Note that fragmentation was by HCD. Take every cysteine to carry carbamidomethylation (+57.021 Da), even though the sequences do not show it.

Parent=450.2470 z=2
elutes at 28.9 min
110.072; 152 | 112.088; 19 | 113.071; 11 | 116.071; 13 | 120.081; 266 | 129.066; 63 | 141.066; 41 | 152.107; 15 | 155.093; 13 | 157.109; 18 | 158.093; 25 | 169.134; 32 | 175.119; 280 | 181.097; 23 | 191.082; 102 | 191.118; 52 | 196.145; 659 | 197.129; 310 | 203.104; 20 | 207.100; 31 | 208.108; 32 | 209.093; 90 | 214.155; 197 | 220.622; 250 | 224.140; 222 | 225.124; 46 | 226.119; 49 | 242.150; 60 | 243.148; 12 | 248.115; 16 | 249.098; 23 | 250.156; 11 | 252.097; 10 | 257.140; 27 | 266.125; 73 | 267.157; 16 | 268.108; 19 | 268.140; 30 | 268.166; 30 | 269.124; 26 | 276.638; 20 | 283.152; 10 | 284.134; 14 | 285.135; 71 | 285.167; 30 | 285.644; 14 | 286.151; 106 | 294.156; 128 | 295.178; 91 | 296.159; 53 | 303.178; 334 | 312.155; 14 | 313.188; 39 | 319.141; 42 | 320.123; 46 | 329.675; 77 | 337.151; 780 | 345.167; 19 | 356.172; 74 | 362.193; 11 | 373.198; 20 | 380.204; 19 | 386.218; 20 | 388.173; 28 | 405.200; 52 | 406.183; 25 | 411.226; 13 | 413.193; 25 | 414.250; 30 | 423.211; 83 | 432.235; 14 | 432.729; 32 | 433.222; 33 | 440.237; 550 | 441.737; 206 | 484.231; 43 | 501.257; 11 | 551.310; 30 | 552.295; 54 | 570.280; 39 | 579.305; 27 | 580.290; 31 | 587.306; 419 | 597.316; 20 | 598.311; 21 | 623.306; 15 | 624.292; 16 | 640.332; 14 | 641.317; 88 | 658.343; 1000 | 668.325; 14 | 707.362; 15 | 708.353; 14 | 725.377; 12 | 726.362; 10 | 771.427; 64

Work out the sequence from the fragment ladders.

The precursor at m/z 450.2470, charge 2+, has a neutral mass of 898.479 Da.

y ions: C-terminus first, starting mass water plus a proton (19.018):
y1 175.119: +156.101 = R
y2 303.178: +128.059 = Q
y3 440.237: +137.059 = H
y4 587.306: +147.069 = F
y5 658.343: +71.037 = A
y6 771.427: +113.084 = L/I
From the final y ion to the whole peptide (MH+): 128.06 = Q

Reading the b ions from the N-terminus, with a proton (1.007) as the start:
b2 242.150: +241.143 = possibly L/I + Q (order not shown)
b3 313.188: +71.038 = A
b5 597.316: +284.128 = possibly F + H (order not shown)
b6 725.377: +128.061 = Q
How far from the last b ion to MH+ minus water? 156.10 = R

Matched peptide: QLAFHQR. Calculated mass: 898.477 Da. The masses do not tell L from I, so that choice is not read from the ladders.

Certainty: high, 99%
Explained peaks: 658.343 y5 | 440.237 y3 | 587.306 y4 | 303.178 y2 | 175.119 y1 | 120.081 immonium F | 224.140 b2-H2O | 441.737 precursor-NH3++ | 214.155 a2 | 110.072 immonium H | 294.156 y4++ | 286.151 y2-NH3 | 295.178 b3-H2O | 641.317 y5-NH3 | 423.211 y3-NH3 | 329.675 y5++ | 356.172 internal AFH | 266.125 internal HQ | 285.135 internal FH | 771.427 y6 | 242.150 b2 | 296.159 b3-NH3 | 225.124 b2-NH3 | 484.231 internal AFHQ | 570.280 y4-NH3 | 313.188 b3 | 580.290 b5-NH3 | 285.167 y2-H2O | 257.140 internal FH-CO | 579.305 b5-H2O | 413.193 internal FHQ | 158.093 y1-NH3 | 386.218 y6++ | 597.316 b5 | 112.088 immonium R-NH3 | 157.109 y1-H2O | 707.362 b6-H2O | 708.353 b6-NH3 | 285.644 y4-NH3++ | 725.377 b6